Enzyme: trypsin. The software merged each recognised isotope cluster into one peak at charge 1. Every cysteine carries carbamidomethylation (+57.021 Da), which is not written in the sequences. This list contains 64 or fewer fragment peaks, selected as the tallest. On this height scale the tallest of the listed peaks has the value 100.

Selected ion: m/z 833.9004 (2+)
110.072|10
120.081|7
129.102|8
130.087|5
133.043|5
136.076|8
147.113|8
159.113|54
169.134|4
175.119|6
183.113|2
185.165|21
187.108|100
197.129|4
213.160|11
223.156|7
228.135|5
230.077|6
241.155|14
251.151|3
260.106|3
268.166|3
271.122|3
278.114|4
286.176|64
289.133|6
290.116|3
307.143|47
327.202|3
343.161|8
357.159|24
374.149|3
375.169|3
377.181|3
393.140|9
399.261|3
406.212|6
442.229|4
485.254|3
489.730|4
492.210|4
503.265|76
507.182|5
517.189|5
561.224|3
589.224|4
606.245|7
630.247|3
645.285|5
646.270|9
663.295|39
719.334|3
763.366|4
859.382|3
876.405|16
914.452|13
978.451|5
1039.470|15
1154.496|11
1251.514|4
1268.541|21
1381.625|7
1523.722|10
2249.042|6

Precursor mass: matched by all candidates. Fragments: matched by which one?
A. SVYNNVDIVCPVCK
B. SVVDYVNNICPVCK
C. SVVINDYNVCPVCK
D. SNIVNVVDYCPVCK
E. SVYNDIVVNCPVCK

C
Count the b and y ions that match: 6 for A, 8 for B, 13 for C, 5 for D and 7 for E.

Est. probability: 0.99
Assigned peaks: {"y1-H2O": 129.10, "y1-NH3": 130.09, "imm. C(cam)": 133.04, "imm. Y": 136.08, "y1": 147.11, "a2": 159.11, "internal-PV-CO": 169.13, "internal-VI-CO": 185.17, "b2": 187.11, "internal-PV": 197.13, "internal-VI": 213.16, "internal-IN": 228.14, "internal-ND": 230.08, "internal-VC": 260.11, "b3-H2O": 268.17, "internal-YN": 278.11, "b3": 286.18, "y2-H2O": 289.13, "y2-NH3": 290.12, "y2": 307.14, "internal-VIN": 327.20, "internal-IND": 343.16, "internal-VCP": 357.16, "internal-NVC": 374.15, "internal-YNV": 377.18, "internal-NDY": 393.14, "b4": 399.26, "y3": 406.21, "internal-VIND": 442.23, "y4-H2O": 485.25, "internal-DYNV": 492.21, "y4": 503.27, "internal-NDYN": 507.18, "internal-CPVC": 517.19, "y5-NH3": 646.27, "y5": 663.30, "y7-NH3": 859.38, "y7": 876.41, "y8": 1039.47, "y9": 1154.50, "y10-NH3": 1251.51, "y10": 1268.54, "y11": 1381.63}